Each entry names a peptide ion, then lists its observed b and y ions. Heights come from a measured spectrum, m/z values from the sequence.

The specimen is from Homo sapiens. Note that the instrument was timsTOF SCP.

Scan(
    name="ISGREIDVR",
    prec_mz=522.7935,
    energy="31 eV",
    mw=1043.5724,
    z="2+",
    masses=np.array([274.187,389.214,414.246,502.298,543.289,631.341,656.373,771.400,844.464,870.468]),
    heights=np.array([966,100,158,74,97,100,54,1000,97,89]),
    annotation=["y2","y3","b4","y4","b5","y5","b6","b7","y7","b8"]
)

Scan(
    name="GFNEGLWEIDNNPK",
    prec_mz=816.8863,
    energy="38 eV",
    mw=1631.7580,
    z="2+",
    masses=np.array([244.166,319.140,358.208,448.183,472.251,505.204,587.278,618.288,700.362,804.367,829.405,933.410,1015.484,1128.568,1185.590,1389.607]),
    heights=np.array([338,286,354,246,631,677,976,751,425,255,1000,95,579,194,234,182]),
    annotation=["y2","b3","y3","b4","y4","b5","y5","b6","y6","b7","y7","b8","y8","y9","y10","b12"]
)

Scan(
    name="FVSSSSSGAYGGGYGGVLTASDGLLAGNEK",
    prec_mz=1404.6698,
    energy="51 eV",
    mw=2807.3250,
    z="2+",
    masses=np.array([447.220,518.257,810.363,1003.505,1074.543,1175.590]),
    heights=np.array([802,414,1000,535,655,535]),
    annotation=["y4","y5","b9","y10","y11","y12"]
)

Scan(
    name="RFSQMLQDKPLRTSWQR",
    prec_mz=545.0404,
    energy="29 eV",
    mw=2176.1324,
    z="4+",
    masses=np.array([304.177,391.209,473.764,503.742,519.267,522.291,576.289,586.338,643.852,650.308,677.337,707.881,763.392,764.423,833.438,891.451,937.489,1006.477]),
    heights=np.array([44,215,542,517,1000,454,610,946,683,888,356,678,273,151,298,263,263,454]),
    annotation=["b2","b3","y7^2+","b8^2+","b4","y8^2+","y4","y9^2+","y10^2+","b5","y5","y11^2+","b6","y12^2+","y6","b7","y15^2+","b8"]
)

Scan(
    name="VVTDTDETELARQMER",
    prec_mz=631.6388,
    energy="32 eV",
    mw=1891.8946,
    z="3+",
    masses=np.array([304.162,395.703,435.202,563.261,567.290,631.812,689.325,739.849,797.362,847.886]),
    heights=np.array([340,929,411,362,830,149,1000,745,589,837]),
    annotation=["y2","y6^2+","y3","y4","y9^2+","y10^2+","y11^2+","y12^2+","y13^2+","y14^2+"]
)

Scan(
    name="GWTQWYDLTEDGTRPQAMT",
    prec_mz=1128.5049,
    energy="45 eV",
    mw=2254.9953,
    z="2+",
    masses=np.array([547.254,659.294,703.356,822.357,937.384,976.452,1050.468,1105.494,1151.516,1206.542,1452.607]),
    heights=np.array([1000,757,598,514,486,748,654,402,421,215,448]),
    annotation=["y5","b5","y6","b6","b7","y9","b8","y10","b9","y11","b12"]
)